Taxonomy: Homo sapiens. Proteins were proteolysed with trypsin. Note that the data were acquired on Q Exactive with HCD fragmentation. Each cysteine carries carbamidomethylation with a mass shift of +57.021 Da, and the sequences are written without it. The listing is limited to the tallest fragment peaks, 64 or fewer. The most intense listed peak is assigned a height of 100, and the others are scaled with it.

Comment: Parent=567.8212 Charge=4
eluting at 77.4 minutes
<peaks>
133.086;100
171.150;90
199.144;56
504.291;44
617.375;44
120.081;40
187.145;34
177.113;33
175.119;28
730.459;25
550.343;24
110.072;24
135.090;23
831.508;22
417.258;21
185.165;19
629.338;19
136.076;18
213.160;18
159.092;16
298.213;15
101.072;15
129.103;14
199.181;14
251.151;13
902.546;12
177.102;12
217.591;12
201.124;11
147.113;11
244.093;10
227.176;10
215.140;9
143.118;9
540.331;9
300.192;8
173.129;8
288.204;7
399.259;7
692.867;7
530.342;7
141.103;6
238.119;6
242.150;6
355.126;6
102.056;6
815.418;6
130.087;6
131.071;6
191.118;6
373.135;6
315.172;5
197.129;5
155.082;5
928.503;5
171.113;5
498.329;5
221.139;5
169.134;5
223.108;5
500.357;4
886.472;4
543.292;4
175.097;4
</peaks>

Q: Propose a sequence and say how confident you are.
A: VVVLSPGTLQEDQATLLSK[GG]R (near certain, 99%)

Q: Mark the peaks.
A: y1+ (175.119) | y2+ (417.258) | y3+ (504.291) | y4+ (617.375) | y5+ (730.459) | y6+ (831.508) | y7+ (902.546) | b2+ (199.144) | b3+ (298.213) | b5+ (498.329) | y11-H2O++ (692.867) | a2+ (171.150) | int(VLS) (300.192) | int(QED-H2O) (355.126) | int(QED) (373.135) | int(VVLS) (399.259) | Q immonium (101.072) | E immonium (102.056)

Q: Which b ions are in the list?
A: b2, b3 and b5.

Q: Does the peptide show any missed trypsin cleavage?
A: The peptide contains none.

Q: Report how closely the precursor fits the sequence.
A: Calculated m/z: 567.8194; error: +3.2 ppm.

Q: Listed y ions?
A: y1, y2, y3, y4, y5, y6 and y7.